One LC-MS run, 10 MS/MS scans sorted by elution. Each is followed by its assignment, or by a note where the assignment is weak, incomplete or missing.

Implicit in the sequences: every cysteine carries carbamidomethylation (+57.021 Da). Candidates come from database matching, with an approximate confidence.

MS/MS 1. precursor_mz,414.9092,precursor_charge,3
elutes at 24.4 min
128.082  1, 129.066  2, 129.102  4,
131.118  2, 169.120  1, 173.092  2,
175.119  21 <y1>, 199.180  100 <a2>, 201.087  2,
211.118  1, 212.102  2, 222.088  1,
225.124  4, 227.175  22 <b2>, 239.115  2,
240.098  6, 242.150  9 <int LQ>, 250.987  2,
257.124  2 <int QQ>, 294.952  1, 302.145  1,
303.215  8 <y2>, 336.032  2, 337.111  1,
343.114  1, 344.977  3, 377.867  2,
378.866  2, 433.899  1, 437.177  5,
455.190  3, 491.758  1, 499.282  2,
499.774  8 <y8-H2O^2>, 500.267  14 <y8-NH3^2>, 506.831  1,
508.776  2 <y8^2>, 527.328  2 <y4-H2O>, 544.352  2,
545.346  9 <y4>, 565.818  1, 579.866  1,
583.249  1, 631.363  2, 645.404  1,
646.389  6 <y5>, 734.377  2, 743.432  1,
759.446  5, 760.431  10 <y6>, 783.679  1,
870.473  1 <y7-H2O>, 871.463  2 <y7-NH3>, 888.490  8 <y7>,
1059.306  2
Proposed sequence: LLQQNTQ(deam)LKR (uncertain); else LLQQN(deam)TQLKR (uncertain); else LLQQ(deam)NTQLKR (outside chance)
Localization is not certain.

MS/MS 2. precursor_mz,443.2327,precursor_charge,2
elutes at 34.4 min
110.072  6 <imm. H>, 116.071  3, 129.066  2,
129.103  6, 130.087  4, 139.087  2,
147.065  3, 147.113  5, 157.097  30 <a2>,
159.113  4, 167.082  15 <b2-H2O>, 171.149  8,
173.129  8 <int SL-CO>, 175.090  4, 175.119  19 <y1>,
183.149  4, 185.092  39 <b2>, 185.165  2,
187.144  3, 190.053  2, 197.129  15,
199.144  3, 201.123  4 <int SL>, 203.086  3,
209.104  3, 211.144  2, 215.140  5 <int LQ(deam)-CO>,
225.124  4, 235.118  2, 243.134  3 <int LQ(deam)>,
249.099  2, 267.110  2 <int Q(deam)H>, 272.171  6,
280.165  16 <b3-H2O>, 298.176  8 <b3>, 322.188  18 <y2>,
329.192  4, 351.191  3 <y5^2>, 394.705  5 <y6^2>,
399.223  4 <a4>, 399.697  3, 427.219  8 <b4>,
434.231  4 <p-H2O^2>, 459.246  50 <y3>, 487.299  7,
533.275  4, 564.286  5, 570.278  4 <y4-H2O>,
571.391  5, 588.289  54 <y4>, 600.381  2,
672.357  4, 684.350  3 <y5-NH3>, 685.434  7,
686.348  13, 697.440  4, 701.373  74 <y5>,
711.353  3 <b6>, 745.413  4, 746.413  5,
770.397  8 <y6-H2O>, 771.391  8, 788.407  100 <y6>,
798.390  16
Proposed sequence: PSLQ(deam)HFR (secure)
Monoisotopic mass: 884.4505 Da
Bond coverage: 6 of 6

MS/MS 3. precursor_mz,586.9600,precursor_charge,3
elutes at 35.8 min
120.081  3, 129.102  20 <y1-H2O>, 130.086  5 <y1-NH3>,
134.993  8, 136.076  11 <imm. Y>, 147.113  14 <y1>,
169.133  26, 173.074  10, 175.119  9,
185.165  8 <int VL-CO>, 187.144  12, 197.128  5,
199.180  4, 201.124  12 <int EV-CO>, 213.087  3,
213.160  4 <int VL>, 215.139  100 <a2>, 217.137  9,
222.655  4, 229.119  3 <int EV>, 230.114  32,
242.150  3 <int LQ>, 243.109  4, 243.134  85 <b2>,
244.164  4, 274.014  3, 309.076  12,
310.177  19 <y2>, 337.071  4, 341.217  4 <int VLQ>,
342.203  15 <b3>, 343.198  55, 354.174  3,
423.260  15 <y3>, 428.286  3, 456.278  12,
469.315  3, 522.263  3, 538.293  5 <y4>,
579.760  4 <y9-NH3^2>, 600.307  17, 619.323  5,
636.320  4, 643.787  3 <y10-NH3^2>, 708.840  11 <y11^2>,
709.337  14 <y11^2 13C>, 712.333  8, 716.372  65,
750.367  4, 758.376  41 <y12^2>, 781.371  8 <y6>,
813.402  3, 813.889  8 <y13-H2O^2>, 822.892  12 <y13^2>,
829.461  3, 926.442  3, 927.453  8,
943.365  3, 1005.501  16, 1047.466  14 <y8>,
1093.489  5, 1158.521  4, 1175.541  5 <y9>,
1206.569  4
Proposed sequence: IEVLQQHENEDIYK picked at isotope +1 (probable)
Monoisotopic mass: 1756.8632 Da
Bond coverage: 10 of 13

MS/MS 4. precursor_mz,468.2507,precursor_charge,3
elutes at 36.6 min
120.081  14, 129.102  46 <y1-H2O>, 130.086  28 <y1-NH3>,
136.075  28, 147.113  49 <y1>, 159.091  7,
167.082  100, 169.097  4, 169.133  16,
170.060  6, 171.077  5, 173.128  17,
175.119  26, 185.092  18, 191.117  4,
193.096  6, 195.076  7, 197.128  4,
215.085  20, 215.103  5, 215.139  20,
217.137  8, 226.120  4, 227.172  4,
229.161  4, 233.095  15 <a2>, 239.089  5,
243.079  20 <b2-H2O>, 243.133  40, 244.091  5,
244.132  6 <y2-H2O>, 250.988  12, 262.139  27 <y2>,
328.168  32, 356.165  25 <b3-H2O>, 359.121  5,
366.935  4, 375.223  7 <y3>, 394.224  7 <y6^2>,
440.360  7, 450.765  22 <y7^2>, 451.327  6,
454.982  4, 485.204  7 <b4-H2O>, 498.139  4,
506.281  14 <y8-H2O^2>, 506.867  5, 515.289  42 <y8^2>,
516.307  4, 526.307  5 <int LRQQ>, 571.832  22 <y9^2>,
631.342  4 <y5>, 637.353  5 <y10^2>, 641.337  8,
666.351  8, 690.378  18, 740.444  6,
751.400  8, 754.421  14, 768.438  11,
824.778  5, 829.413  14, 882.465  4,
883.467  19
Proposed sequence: EMIELRQQLDK (secure)
Monoisotopic mass: 1401.7286 Da
Bond coverage: 9 of 10

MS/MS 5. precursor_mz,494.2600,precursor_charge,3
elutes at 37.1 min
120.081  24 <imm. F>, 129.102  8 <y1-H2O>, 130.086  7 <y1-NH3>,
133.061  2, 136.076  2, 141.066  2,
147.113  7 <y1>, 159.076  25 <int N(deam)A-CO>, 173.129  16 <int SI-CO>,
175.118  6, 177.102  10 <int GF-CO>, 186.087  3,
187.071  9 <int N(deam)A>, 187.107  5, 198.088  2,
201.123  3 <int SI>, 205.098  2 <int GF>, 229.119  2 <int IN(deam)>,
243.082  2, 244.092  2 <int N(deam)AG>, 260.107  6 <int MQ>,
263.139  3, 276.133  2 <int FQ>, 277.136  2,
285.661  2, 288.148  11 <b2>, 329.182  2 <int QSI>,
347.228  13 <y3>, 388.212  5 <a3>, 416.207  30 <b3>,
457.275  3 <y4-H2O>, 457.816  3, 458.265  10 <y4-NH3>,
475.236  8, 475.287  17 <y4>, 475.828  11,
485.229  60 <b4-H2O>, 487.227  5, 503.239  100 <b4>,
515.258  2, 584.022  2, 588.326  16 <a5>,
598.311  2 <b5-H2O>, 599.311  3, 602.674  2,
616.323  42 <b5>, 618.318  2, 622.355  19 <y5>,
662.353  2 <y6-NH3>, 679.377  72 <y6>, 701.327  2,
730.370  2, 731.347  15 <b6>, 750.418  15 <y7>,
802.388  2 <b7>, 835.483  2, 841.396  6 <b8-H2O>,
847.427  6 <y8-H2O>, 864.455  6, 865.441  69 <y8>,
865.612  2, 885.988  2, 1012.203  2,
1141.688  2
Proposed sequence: RMQSIN(deam)AGFQSLK (probable)
Monoisotopic mass: 1479.7504 Da
Bond coverage: 10 of 12

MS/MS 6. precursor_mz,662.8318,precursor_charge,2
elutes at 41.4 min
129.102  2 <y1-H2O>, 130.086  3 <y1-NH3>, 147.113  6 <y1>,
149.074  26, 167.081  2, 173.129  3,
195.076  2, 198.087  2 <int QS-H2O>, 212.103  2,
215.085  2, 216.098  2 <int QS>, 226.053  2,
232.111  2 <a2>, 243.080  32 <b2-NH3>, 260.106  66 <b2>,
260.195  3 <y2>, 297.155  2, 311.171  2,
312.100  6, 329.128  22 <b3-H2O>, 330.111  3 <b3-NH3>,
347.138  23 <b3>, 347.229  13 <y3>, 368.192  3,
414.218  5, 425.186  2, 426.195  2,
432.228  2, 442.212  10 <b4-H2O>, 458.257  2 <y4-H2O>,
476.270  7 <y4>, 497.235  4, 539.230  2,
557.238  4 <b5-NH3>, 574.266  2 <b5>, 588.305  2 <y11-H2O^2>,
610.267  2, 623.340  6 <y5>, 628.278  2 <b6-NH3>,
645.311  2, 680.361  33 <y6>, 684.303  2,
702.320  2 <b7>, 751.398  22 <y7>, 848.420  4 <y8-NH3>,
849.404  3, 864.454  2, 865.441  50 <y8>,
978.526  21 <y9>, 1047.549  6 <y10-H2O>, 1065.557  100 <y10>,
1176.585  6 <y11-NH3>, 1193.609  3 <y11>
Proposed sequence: MQSINAGFQ(deam)SLK (secure)
Monoisotopic mass: 1323.6493 Da
Bond coverage: 11 of 11

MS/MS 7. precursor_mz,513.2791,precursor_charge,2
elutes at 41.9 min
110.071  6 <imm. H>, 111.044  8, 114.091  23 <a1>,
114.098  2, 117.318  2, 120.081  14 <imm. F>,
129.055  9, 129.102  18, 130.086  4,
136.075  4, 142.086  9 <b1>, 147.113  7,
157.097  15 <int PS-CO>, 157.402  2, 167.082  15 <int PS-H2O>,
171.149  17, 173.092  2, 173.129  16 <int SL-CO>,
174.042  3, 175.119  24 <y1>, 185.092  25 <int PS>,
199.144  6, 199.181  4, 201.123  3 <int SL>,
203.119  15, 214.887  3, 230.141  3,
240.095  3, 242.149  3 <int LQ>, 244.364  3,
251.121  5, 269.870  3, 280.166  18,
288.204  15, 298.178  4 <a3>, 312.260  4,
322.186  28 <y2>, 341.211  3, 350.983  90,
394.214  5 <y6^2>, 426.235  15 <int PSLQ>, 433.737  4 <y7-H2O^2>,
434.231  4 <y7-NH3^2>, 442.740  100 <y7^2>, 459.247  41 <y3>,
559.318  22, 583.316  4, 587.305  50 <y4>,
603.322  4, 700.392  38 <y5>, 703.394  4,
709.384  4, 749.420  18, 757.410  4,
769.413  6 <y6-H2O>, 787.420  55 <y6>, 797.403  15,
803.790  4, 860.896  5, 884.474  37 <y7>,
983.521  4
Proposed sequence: (ac)-VPSLQHFR (secure)
Monoisotopic mass: 1024.5454 Da
Bond coverage: 7 of 7

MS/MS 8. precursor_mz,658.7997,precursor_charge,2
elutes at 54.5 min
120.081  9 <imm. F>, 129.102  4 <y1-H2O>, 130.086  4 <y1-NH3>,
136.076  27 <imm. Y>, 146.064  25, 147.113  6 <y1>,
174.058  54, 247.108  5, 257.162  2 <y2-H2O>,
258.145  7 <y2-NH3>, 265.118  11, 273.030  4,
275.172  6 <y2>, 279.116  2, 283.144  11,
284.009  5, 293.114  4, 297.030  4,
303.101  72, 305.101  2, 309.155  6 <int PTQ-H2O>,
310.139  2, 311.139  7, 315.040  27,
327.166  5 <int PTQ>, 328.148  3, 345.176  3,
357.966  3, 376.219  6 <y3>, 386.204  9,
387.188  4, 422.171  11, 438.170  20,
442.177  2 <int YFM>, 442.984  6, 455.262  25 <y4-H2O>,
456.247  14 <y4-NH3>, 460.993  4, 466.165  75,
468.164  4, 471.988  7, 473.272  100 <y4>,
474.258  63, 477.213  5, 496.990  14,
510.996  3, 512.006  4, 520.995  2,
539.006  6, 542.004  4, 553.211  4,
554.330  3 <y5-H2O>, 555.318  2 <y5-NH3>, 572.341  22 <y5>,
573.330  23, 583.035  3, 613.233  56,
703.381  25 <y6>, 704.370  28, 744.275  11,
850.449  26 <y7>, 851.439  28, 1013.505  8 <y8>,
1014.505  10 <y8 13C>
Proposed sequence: (carb)-MEYFMVPTQK (probable)
Monoisotopic mass: 1315.5941 Da
Bond coverage: 8 of 9

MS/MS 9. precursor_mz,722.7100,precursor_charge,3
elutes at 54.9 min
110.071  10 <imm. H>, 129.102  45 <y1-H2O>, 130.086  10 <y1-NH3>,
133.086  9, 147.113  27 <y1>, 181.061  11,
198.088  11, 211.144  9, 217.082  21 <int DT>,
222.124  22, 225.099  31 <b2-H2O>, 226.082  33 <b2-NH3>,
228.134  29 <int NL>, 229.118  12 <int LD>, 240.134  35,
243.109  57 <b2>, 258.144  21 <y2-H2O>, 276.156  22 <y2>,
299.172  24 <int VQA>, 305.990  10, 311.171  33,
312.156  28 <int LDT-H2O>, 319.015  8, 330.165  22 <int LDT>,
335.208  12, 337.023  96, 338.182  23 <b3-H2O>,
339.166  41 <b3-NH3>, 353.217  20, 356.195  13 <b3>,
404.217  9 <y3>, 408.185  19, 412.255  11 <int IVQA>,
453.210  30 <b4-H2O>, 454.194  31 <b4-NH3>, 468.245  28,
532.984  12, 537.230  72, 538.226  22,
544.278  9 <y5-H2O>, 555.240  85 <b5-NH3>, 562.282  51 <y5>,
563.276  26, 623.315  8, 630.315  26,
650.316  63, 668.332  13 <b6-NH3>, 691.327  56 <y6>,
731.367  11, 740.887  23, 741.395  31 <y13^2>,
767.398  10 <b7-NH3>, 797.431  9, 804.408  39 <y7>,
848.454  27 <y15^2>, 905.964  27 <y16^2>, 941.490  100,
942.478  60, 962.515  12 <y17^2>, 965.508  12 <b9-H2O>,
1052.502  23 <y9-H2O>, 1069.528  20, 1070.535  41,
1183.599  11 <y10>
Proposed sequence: QNLDTIVQAIQ(deam)HIEGTQEK (outside chance); else QNLDTIVQAIQHIEGTQEK picked at isotope +1 (outside chance); else QNLDTIVQ(deam)AIQHIEGTQEK (outside chance)

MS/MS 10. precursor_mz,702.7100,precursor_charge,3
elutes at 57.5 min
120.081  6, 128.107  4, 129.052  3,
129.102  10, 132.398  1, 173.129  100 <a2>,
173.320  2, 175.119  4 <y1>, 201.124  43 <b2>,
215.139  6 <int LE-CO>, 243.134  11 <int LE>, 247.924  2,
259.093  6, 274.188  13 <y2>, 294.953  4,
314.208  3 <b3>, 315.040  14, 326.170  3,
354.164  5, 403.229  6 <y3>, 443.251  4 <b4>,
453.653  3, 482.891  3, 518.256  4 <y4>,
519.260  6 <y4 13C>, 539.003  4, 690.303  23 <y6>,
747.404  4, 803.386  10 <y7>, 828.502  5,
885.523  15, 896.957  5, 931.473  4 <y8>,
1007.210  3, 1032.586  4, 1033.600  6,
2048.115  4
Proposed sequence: TVLELQYVLDKLGDDEVR picked at isotope +1 (probable)
Monoisotopic mass: 2104.1052 Da
Bond coverage: 10 of 17

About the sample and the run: Taxon: Homo sapiens. The proteins were cleaved with trypsin. Peptide fragmentation: HCD.